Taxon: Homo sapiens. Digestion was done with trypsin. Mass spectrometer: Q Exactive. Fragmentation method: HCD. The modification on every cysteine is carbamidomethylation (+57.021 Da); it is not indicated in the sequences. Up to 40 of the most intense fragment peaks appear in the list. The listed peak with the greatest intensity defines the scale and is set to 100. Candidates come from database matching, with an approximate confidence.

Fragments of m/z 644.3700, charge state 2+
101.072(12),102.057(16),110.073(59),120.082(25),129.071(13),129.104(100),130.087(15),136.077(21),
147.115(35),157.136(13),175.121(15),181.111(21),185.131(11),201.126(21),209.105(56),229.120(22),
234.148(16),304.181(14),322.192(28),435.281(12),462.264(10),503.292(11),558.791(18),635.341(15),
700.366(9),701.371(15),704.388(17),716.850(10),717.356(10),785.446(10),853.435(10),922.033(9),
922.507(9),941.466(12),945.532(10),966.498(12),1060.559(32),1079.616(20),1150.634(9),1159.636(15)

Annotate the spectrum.
  147.115 y1 +K
  503.292 y4 +NLE
  945.532 y8
  1060.559 y9 +D
  1159.636 y10 +V
  785.446 b7
  129.104 y1-H2O
  130.087 y1-NH3
  102.057 imm E

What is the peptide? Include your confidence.
KVDSLLENLEK
Probability: 99%